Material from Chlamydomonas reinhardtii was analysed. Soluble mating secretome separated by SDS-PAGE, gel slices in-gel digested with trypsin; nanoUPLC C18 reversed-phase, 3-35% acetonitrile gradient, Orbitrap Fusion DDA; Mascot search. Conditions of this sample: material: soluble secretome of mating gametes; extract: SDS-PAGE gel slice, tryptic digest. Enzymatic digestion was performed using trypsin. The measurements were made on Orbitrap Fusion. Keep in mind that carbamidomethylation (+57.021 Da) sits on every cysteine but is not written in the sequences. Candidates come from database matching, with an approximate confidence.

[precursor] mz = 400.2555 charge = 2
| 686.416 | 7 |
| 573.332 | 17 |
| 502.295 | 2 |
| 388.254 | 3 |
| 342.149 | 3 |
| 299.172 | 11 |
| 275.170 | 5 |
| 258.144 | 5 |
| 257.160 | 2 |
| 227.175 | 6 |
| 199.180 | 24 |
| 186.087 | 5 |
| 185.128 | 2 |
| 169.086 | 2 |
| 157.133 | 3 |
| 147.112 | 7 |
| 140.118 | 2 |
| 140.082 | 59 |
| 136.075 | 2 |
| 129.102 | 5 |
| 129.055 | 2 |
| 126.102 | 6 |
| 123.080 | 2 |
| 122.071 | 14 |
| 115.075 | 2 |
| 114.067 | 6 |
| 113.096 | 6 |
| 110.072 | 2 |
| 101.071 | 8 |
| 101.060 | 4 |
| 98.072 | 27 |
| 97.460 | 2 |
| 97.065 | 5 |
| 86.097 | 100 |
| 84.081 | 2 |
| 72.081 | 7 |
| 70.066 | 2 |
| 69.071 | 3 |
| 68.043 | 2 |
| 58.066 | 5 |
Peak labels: 147.112 y1 +K, 275.170 y2 +Q, 388.254 y3 +L, 502.295 y4 +N, 573.332 y5 +A, 686.416 y6 +L, 227.175 b2 +IL, 129.102 y1-H2O, 257.160 y2-H2O, 258.144 y2-NH3, 199.180 a2, 157.133 internal LA-CO, 185.128 internal LA, 186.087 internal AN, 299.172 internal LAN, 84.081 imm K-NH3, 86.097 imm L/I, 101.071 imm Q
Proposed sequence: ILANLQK
Match probability: 99%
Could also be: none found
PTMs: none; Chemical formula: C36H66N10O10; Monoisotopic mass: 798.4963 Da; Share of listed intensity explained: 56%; Bonds covered: 6 of 6; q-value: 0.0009; Protein match: Phosphoribosylaminoimidazole-succinocarboxamide synthase, chloroplastic (CHLRE_03g202113v5, A8JBQ5); Position in protein: 361-367; Organism: Chlamydomonas reinhardtii; Residues the ladder does not order: none